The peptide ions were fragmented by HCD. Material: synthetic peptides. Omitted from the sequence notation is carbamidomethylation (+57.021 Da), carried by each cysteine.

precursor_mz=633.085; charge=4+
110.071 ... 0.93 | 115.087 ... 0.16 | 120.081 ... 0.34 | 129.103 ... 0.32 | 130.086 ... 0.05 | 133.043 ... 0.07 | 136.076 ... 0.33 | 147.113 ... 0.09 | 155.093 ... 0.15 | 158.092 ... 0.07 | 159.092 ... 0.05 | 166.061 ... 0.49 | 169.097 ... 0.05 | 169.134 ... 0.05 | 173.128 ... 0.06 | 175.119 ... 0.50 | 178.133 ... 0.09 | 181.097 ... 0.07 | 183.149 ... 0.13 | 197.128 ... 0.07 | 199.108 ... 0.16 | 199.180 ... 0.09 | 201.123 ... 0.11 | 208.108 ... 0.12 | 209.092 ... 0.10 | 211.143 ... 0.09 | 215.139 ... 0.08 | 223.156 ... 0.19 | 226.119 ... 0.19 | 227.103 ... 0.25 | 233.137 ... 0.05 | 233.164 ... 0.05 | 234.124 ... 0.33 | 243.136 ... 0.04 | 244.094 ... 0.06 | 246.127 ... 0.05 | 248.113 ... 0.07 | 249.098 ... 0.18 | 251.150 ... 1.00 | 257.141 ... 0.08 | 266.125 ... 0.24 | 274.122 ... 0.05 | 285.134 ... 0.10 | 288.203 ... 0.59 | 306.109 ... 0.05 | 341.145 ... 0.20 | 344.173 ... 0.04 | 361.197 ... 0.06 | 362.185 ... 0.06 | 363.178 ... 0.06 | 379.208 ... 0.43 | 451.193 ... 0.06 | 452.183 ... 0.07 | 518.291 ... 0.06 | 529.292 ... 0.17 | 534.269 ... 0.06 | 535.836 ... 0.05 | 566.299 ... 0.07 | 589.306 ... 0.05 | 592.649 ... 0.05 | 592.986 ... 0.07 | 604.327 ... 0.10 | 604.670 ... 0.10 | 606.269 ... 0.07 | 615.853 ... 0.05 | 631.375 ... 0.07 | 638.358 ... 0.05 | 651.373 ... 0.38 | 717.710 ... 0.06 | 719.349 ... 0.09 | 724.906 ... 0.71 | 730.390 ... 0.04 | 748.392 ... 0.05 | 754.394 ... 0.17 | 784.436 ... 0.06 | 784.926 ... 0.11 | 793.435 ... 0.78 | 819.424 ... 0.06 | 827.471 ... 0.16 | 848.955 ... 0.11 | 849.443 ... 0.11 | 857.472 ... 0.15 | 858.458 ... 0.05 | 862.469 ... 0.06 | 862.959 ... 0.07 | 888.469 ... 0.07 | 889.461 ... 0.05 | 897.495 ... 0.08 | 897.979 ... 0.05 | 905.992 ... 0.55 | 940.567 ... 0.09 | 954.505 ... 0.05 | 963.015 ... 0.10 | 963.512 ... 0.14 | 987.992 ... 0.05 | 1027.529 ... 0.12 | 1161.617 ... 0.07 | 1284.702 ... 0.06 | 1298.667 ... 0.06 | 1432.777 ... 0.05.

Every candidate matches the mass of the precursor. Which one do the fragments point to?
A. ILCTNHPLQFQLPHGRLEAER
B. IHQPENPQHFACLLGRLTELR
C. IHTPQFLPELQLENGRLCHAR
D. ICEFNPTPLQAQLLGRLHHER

B, i.e. IHQPENPQHFACLLGRLTELR. Matching b and y ions: 1 for A, 19 for B, 2 for C and 2 for D.

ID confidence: near certain, 99%
Ion assignments: immonium H at 110.071, immonium F at 120.081, immonium C(cam) at 133.043, y1-NH3 at 158.092, y1 at 175.119, internal-LT-H2O at 197.128, internal-PE-CO at 199.108, internal-PE-H2O at 209.092, internal-LT at 215.139, a2 at 223.156, internal-QP at 226.119, internal-PE at 227.103, b2-H2O at 233.137, internal-EL at 243.136, internal-EN at 244.094, internal-CL-CO at 246.127, b2 at 251.150, internal-HF-CO at 257.141, internal-HQ at 266.125, internal-CL at 274.122, internal-HF at 285.134, y2 at 288.203, internal-PEN at 341.145, b3-H2O at 361.197, b3-NH3 at 362.185, internal-HQP at 363.178, b3 at 379.208, y4 at 518.291, y13 3+ at 529.292, y9 2+ at 535.836, y15 3+ at 604.327, y10 2+ at 615.853, y5 at 631.375, y11 2+ at 651.373, y18 3+ at 717.710, b6 at 719.349, y12 2+ at 724.906, y13-H2O 2+ at 784.436, y13-NH3 2+ at 784.926, y13 2+ at 793.435, y7-NH3 at 827.471, y14-NH3 2+ at 848.955, y14 2+ at 857.472, y15 2+ at 905.992, y8-NH3 at 940.567, y16-NH3 2+ at 954.505, y16 2+ at 963.015, y16 2+ 13C at 963.512, y17 2+ at 1027.529, y11-NH3 at 1284.702